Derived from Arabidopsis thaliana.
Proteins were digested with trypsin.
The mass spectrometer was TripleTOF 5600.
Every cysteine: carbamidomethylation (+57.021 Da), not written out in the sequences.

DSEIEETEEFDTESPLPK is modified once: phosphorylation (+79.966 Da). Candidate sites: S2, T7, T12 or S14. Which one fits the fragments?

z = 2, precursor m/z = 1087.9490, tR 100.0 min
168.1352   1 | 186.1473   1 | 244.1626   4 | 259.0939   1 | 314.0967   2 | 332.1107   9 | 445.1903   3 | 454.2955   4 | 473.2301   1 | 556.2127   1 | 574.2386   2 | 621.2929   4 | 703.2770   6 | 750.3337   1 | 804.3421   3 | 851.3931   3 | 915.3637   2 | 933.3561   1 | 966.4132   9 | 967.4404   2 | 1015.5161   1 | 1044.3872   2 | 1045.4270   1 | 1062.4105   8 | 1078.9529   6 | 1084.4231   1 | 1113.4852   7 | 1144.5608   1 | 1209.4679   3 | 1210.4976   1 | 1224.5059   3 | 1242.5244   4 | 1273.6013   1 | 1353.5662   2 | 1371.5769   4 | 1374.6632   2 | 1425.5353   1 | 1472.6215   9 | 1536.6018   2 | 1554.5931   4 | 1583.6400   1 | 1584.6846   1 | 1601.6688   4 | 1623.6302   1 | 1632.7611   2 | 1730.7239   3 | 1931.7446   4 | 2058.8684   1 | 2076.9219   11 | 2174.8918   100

With the modification at S14, the peptide reads DSEIEETEEFDTES[Phospho]PLPK. S14 fits y5 at 621.2929, y6 at 750.3337 and b13 at 1554.5931; the alternative, T12, fails to. Ion evidence (y8 at 966.4132, b9 at 1062.4105 and y9 at 1113.4852) fits S14, not T7. Fits S14, not S2: b3 at 332.1107, y8 at 966.4132 and y12 at 1472.6215.

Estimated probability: 99%
Explained peaks:
  244.1626 y2
  454.2955 y4
  621.2929 y5
  750.3337 y6
  851.3931 y7
  966.4132 y8
  1113.4852 y9
  1242.5244 y10
  1371.5769 y11
  1472.6215 y12
  1601.6688 y13
  1730.7239 y14
  332.1107 b3
  445.1903 b4
  574.2386 b5
  703.2770 b6
  933.3561 b8
  1062.4105 b9
  1209.4679 b10
  1425.5353 b12
  1554.5931 b13
  1931.7446 b16
  1015.5161 y9-H3PO4
  1144.5608 y10-H3PO4
  1224.5059 y10-H2O
  1273.6013 y11-H3PO4
  1353.5662 y11-H2O
  1374.6632 y12-H3PO4
  1583.6400 y13-H2O
  314.0967 b3-H2O
  915.3637 b8-H2O
  1044.3872 b9-H2O
  1536.6018 b13-H2O
  1623.6302 b14-H3PO4
  1078.9529 parent-H2O++
  2174.8918 parent
  259.0939 EE internal